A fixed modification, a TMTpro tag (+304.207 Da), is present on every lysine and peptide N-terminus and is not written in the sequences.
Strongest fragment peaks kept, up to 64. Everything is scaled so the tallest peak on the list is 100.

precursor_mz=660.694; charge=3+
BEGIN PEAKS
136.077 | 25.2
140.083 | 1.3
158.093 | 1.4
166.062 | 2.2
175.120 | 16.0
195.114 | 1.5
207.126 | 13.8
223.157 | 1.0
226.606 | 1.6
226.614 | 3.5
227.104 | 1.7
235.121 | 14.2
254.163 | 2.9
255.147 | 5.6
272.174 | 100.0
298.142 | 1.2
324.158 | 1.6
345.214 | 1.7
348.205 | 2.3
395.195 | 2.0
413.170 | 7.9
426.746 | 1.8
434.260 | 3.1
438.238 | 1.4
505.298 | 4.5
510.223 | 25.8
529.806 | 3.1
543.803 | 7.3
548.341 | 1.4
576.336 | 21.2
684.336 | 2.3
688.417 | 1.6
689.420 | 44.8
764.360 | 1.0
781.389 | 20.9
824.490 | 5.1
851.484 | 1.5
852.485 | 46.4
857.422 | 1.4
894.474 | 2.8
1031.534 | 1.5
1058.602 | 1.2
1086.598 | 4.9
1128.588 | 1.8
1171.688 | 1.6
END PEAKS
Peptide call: EAALYPHLPPEADPR
Estimated confidence: confident, 99%
Next best: none close
Modifications: only the fixed ones; Formula: C84[13C]7H139N21[15N]2O26; Theoretical neutral mass: 1979.0437 Da; Intensity explained: 94%; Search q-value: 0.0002; Source protein: Sequestosome-1 (Sqstm1, Q64337); Position in protein: 381-395
Assigned peaks:
BEGIN PEAKS
136.077 | 25.2 = imm Y
140.083 | 1.3 = ?
158.093 | 1.4 = y1-NH3
166.062 | 2.2 = ?
175.120 | 16.0 = y1
195.114 | 1.5 = internal-PP
207.126 | 13.8 = internal-PH-CO
223.157 | 1.0 = ?
226.606 | 1.6 = ?
226.614 | 3.5 = ?
227.104 | 1.7 = internal-PE
235.121 | 14.2 = internal-PH
254.163 | 2.9 = y2-H2O
255.147 | 5.6 = y2-NH3
272.174 | 100.0 = y2
298.142 | 1.2 = internal-PEA
324.158 | 1.6 = internal-PPE
345.214 | 1.7 = ?
348.205 | 2.3 = internal-PHL
395.195 | 2.0 = internal-PPEA
413.170 | 7.9 = internal-PEAD
426.746 | 1.8 = ?
434.260 | 3.1 = b1
438.238 | 1.4 = ?
505.298 | 4.5 = b2
510.223 | 25.8 = internal-PPEAD
529.806 | 3.1 = ?
543.803 | 7.3 = b7^2
548.341 | 1.4 = a3
576.336 | 21.2 = b3
684.336 | 2.3 = y6
688.417 | 1.6 = ?
689.420 | 44.8 = b4
764.360 | 1.0 = y7-NH3
781.389 | 20.9 = y7
824.490 | 5.1 = a5
851.484 | 1.5 = ?
852.485 | 46.4 = b5
857.422 | 1.4 = ?
894.474 | 2.8 = y8
1031.534 | 1.5 = y9
1058.602 | 1.2 = a7
1086.598 | 4.9 = b7
1128.588 | 1.8 = y10
1171.688 | 1.6 = ?
END PEAKS

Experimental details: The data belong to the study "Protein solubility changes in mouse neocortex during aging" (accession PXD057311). The sample comes from Mus musculus. Sample details: run type: fraction series; material: neocortex; fraction: basic pH fraction 54. Proteins were subjected to digestion with trypsin. Acquisition: HCD on Orbitrap Exploris 480.